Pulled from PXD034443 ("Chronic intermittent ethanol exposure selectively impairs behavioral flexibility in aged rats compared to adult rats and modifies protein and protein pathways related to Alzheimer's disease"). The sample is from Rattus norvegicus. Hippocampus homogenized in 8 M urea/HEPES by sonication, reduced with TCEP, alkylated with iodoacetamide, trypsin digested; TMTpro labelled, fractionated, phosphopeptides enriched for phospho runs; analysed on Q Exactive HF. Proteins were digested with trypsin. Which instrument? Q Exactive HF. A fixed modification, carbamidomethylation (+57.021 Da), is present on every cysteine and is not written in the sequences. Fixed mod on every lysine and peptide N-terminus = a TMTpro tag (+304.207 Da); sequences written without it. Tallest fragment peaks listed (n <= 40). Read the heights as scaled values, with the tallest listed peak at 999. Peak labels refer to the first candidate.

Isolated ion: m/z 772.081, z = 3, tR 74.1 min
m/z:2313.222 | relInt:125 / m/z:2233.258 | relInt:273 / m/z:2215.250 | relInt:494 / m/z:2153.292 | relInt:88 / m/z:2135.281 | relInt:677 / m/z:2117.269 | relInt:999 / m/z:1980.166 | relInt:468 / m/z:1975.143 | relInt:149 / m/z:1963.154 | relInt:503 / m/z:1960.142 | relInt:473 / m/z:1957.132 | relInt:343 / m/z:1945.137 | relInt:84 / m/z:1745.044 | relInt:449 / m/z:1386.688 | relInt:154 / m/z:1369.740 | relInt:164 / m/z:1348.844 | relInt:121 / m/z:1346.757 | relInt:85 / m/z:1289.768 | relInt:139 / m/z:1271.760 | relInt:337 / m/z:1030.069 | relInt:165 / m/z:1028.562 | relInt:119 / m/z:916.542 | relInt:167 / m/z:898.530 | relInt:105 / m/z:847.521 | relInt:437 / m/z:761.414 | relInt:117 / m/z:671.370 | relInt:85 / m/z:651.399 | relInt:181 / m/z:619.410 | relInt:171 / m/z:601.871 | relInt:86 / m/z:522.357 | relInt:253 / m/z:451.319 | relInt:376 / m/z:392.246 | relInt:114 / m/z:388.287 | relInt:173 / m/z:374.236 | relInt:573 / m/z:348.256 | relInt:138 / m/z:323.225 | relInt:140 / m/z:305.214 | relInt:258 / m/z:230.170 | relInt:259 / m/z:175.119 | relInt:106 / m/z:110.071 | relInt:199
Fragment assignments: 451.319 y1 +K, 522.357 y2 +A, 651.399 y3 +E, 847.521 y5 +PV, 916.542 y6-H3PO4, 1348.844 y7-H3PO4, 1745.044 y11-H3PO4, 671.370 b4-H3PO4, 601.871 b6-H3PO4++, 1369.740 b7-H3PO4, 305.214 cleaved tag
Potential peptides:
  S(+79.97)PAEVKS(+79.97)PVEAK [99%]
Modifications: phosphorylation on S1 and phosphorylation on S7
Chemical formula: C78[13C]21H169N17[15N]6O34P2
Theoretical neutral mass: 2313.2204 Da
Share of listed intensity explained: 25%
Backbone bonds with an ion: 4 of 11
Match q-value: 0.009
Taxon: Rattus norvegicus
Neutral mass: 2313.221 Da
Order not shown by the fragments: S1-S7, P8-V9